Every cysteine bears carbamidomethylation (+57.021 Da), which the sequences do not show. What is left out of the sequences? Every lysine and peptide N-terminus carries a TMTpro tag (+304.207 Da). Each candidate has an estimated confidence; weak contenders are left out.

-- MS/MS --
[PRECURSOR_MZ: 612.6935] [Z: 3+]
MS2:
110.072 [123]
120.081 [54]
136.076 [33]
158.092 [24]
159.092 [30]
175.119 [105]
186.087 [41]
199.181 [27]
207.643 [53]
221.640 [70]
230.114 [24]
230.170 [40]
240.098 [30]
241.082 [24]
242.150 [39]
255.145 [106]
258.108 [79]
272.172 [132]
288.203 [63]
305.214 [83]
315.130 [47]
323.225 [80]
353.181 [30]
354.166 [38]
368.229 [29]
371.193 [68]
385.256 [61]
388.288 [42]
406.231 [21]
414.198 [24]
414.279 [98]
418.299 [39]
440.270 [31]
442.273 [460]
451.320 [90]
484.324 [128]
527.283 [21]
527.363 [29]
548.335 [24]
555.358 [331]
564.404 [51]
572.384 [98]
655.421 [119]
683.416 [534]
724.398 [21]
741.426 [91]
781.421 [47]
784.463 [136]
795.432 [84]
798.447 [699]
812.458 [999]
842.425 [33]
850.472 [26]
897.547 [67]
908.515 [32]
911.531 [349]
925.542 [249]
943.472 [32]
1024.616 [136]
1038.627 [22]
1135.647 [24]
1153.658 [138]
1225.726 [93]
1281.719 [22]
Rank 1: HLQELIGQEVLPR
Estimated probability: 0.99
Modifications: only the fixed ones
Formula: C76[13C]7H139N21[15N]2O23
Share of listed intensity explained: 85%
Protein match: Negative elongation factor B (NELFB, A0A9F2QVV3)
Organism: Python bivittatus
Fragment assignments:
812.458: b4
798.447: y7
683.416: b3
442.273: b1
911.531: y8
555.358: b2
925.542: b5
1153.658: y10
1024.616: y9
784.463: a4
272.172: y2
484.324: y4
110.072: imm H
655.421: a3
255.145: y2-NH3
175.119: y1
414.279: a1
741.426: y6
795.432: b4-NH3
305.214: tag ion
258.108: int QE
221.640: b1^2+
371.193: int LQE
897.547: a5
385.256: y3
315.130: int GQE
781.421: y7-NH3
186.087: int GQ
242.150: int LQ
908.515: b5-NH3
240.098: int QE-H2O
353.181: int LQE-H2O
368.229: y3-NH3
527.363: a2
414.198: int GQEV
230.114: int QE-CO
158.092: y1-NH3
1135.647: y10-H2O
1281.719: y11
1038.627: b6
724.398: y6-NH3

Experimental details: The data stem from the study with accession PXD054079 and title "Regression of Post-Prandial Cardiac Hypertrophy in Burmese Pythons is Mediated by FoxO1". The origin of the sample is Python bivittatus. Conditions of this sample: material: heart ventricle tissue; mixed: pooled feeding timepoints (TMT multiplex). Enzyme used for proteolysis: trypsin. Data acquired on Q Exactive HF-X. Fragments with a clear isotope pattern were recalculated as singly charged ions.